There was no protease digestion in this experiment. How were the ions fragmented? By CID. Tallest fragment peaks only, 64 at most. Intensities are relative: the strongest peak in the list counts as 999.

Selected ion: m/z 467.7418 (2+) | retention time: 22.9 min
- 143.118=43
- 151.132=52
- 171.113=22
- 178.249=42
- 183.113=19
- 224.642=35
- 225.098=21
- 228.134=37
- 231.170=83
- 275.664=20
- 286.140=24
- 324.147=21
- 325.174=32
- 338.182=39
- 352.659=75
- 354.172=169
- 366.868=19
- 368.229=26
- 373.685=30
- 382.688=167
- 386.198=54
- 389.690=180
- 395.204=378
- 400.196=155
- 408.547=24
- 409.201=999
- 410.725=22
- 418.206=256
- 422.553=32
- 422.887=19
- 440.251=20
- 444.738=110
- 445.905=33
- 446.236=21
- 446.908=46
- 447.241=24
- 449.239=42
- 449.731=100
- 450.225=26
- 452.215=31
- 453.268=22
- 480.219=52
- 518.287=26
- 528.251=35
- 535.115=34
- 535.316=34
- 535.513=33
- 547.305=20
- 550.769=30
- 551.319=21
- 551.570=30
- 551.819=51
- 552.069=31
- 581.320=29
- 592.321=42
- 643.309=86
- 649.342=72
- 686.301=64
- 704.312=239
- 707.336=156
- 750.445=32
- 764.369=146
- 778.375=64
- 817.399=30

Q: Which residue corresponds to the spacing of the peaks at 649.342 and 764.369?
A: With a residue mass of 115.027, aspartate (D) matches the gap of 115.027.

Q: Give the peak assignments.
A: 231.17 y2 +LV | 368.23 y3 +H | 228.13 y4^2 +S | 592.32 y5 +H | 649.34 y6 +G | 325.17 y6^2 | 764.37 y7 +D | 382.69 y7^2 | 171.11 b2 +GL | 286.14 b3 +D | 480.22 b5 +GH | 704.31 b7 +SH | 352.66 b7^2 | 817.40 b8 +L | 409.20 b8^2 | 373.69 y7-18^2 | 686.30 b7-18 | 400.20 b8-18^2 | 143.12 a2 | 225.10 int. HS | 338.18 int. SHL

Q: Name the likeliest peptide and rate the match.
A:
- GLDGHSHLV, probability 0.99

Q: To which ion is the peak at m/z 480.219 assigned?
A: The ion observed at m/z 480.219 is b5. It represents the first 5 residues (GLDGH), charge 1+.

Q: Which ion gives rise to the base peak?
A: The signal at m/z 409.201 corresponds to b8^2, namely the first 8 residues (GLDGHSHL), charge 2+.